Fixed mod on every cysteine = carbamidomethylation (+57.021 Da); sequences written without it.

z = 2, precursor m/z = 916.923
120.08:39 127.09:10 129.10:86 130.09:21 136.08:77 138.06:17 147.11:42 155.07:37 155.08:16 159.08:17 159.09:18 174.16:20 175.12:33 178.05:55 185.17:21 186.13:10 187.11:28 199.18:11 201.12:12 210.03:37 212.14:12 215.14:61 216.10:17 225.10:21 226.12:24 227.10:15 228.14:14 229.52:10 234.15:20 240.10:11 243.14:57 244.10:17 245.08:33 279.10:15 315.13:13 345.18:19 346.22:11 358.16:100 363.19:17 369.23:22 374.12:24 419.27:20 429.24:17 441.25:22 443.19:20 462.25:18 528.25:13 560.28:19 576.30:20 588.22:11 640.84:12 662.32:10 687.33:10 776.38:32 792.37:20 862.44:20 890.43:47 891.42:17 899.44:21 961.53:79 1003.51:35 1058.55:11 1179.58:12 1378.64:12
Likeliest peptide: LEDVDEEINAENVESK
Confidence: confident
Mods: none | Elemental formula: C75H121N19O34 | Calculated monoisotopic mass: 1831.8323 Da | Matched intensity: 38% | Bonds covered: 10 of 15 | From protein: X-linked retinitis pigmentosa GTPase regulator (RPGR, Q92834) | Precursor neutral mass: 1831.831 Da
Peak identities: {"147.11": "y1", "234.15": "y2", "363.19": "y3", "462.25": "y4", "576.30": "y5", "776.38": "y7", "890.43": "y8", "1003.51": "y9", "243.14": "b2", "358.16": "b3", "129.10": "y1-H2O", "130.09": "y1-NH3", "345.18": "y3-H2O", "687.33": "y6-H2O", "215.14": "a2", "315.13": "internal-NAE", "374.12": "internal-DEE"}

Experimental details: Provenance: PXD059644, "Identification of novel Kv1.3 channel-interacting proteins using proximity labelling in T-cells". The sample was obtained from Homo sapiens. Experimental condition: strain: Jurkat clone E6-1; material: cells; medium: RPMI-1640 with 10% FBS. The peptides come from proteins digested with trypsin. The instrument used was Q Exactive. Where isotope peaks gave a fragment's charge, it was converted to its singly charged m/z.